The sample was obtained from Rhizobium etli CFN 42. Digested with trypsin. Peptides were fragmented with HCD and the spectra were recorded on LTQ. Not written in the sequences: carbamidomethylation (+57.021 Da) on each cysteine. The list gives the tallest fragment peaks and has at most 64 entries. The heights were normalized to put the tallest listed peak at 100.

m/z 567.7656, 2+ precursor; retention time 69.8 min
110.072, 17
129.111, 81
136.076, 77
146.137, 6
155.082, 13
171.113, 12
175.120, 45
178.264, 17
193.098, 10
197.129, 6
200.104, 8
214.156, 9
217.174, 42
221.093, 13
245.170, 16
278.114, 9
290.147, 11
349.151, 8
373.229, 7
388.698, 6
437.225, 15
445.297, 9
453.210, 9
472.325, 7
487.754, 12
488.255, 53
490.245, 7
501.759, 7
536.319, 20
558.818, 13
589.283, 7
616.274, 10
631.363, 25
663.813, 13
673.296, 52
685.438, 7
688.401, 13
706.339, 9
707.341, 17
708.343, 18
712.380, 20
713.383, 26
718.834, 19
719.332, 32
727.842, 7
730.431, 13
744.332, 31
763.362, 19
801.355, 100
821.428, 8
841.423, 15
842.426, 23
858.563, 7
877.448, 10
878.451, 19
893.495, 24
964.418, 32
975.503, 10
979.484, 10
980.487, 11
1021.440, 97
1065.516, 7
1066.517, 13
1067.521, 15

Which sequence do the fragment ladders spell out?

Precursor (2+) at m/z 567.7656: neutral mass 1133.517 Da.

The y series is read from the C-terminus and starts from water plus a proton (19.018):
y1 175.120: +156.102 = R
y2 290.147: +115.027 = D
y3 453.210: +163.063 = Y
y4 616.274: +163.064 = Y
y5 673.296: +57.022 = G
y6 744.332: +71.036 = A
y7 801.355: +57.023 = G
y8 964.418: +163.063 = Y
y9 1021.440: +57.022 = G
Last y ion to MH+: 113.08 = L/I

Answer: the peptide is IGYGAGYYDR, with calculated mass 1133.514 Da. The masses do not tell L from I, so that choice is not read from the ladders.

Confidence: secure
Assigned peaks:
ion	m/z
Y immonium	136.076
b2	171.113
y1	175.120
internal GYG	278.114
y2	290.147
internal GYGA	349.151
y3	453.210
y4	616.274
y5	673.296
y6	744.332
y7	801.355
y8	964.418
y9	1021.440